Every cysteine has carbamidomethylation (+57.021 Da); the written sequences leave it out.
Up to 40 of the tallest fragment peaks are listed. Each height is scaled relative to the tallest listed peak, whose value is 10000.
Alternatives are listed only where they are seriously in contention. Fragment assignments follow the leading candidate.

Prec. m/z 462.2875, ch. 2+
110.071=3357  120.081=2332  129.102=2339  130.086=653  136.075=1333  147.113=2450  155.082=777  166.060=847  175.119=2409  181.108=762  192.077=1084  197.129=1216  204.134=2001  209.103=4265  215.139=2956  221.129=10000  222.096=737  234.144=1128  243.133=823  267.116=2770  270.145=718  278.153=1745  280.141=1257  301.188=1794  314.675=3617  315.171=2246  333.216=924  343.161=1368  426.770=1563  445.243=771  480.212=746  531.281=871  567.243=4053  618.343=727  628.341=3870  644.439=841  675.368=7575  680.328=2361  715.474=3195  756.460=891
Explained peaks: 147.113 -> y1 | 204.134 -> y2 | 644.439 -> y6 | 715.474 -> y7 | 426.770 -> y8 2+ | 209.103 -> b2 | 280.141 -> b3 | 129.102 -> y1-H2O | 130.086 -> y1-NH3 | 181.108 -> a2 | 110.071 -> imm H
Sequence: AHAIITLGK
Posterior probability: 99%
Modifications: none | Molecular formula: C42H74N12O11 | Monoisotopic mass: 922.5600 Da | Matched intensity: 27% | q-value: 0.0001 | Protein match: Condensin-2 complex subunit D3 (NCAPD3, P42695) | Neutral mass: 922.560 Da | Residues whose order the peaks leave open: I4-L7

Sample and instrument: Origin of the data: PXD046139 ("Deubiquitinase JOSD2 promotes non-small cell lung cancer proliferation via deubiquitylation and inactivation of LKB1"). Sample origin: Homo sapiens. Sample details: material: cell lysate affinity pull-down. Proteolysis was carried out with trypsin. Acquisition: HCD on Q Exactive Plus.